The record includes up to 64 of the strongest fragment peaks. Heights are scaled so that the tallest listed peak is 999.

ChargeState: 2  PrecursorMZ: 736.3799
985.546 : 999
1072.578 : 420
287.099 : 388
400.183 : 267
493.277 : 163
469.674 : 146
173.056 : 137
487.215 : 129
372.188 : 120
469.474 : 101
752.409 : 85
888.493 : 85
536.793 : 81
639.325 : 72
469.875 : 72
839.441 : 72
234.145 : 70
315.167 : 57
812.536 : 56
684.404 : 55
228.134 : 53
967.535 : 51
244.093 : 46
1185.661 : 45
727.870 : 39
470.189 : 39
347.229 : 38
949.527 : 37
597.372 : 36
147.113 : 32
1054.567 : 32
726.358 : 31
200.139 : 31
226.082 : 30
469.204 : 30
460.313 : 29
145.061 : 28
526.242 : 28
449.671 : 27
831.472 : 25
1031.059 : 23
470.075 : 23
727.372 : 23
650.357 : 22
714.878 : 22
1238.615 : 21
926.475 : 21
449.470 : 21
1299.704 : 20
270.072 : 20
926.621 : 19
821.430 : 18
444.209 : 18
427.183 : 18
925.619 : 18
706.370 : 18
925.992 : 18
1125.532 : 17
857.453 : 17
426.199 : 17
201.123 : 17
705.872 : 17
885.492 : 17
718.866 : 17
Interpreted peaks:
m/z 147.11: y1 +K
m/z 234.15: y2 +S
m/z 347.23: y3 +L
m/z 460.31: y4 +L
m/z 597.37: y5 +H
m/z 684.40: y6 +S
m/z 831.47: y7 +F
m/z 888.49: y8 +G
m/z 985.55: y9 +P
m/z 493.28: y9 2+
m/z 1072.58: y10 +S
m/z 536.79: y10 2+
m/z 1185.66: y11 +L
m/z 1299.70: y12 +N
m/z 650.36: y12 2+
m/z 173.06: b1 +[+43.0058]-E
m/z 287.10: b2 +N
m/z 400.18: b3 +L
m/z 487.22: b4 +S
m/z 1125.53: b10
m/z 1238.62: b11 +L
m/z 967.54: y9-H2O
m/z 1054.57: y10-H2O
m/z 270.07: b2-NH3
m/z 469.20: b4-H2O
m/z 470.19: b4-NH3
m/z 145.06: a1
m/z 372.19: a3
m/z 727.37: precursor-H2O 2+
m/z 727.87: precursor-NH3 2+
m/z 200.14: int NL-CO
m/z 201.12: int LS
m/z 228.13: int NL
m/z 315.17: int NLS
m/z 526.24: int PGFSH
m/z 639.33: int PGFSHL
Possible identities: {"[+43.0058]-ENLSPGFSHLLSK": "fairly confident, 90%"}
Modifications: carbamylation on the N-terminus | Precursor mass error: -1.0 ppm | Matched intensity: 78% | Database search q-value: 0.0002 | Residues whose order the peaks leave open: none

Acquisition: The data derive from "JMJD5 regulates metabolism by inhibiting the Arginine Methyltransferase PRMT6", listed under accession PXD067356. The study's record names Homo sapiens and Mus musculus. Sample conditions: genotype: JMJD5 wild type. Proteins were digested with trypsin. Note that the data were acquired on Orbitrap Fusion Lumos with HCD fragmentation.